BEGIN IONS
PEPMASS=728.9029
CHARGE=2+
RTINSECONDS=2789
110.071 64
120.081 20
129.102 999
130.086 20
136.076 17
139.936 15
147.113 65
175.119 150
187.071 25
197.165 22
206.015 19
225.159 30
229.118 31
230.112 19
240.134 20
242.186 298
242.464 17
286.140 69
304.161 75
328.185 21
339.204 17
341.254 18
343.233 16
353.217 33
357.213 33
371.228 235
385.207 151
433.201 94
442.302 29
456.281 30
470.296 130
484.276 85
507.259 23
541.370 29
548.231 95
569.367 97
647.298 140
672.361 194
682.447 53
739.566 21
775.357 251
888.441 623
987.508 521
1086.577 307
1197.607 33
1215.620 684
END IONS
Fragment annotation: 175.119 (y1 +R); 304.161 (y2 +E); 433.201 (y3 +E); 548.231 (y4 +D); 647.298 (y5 +V); 775.357 (y6 +Q); 888.441 (y7 +L); 987.508 (y8 +V); 1086.577 (y9 +V); 1215.620 (y10 +E); 672.361 (y11 2+ +K); 242.186 (b2 +LK); 371.228 (b3 +E); 470.296 (b4 +V); 569.367 (b5 +V); 682.447 (b6 +L); 1197.607 (y10-H2O); 225.159 (b2-NH3); 353.217 (b3-H2O); 343.233 (a3); 442.302 (a4); 541.370 (a5); 229.118 (internal-EV); 328.185 (internal-EVV); 339.204 (internal-KEV-H2O); 357.213 (internal-KEV); 456.281 (internal-KEVV)
Call: LKEVVLQVDEER
How sure: 0.99
Modifications: none | Precursor error: -1.4 ppm | Intensity explained: 72% | Protein match: Myosin-14 (Myh14, Q6URW6) | Measured neutral mass: 1455.791 Da

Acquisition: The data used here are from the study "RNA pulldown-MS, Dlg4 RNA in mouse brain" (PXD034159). Source species: Mus musculus. The sample: material: brain lysate; extract: RNA pulldown eluate (biotin elution). Digestion protease: trypsin. MS used: Q Exactive HF.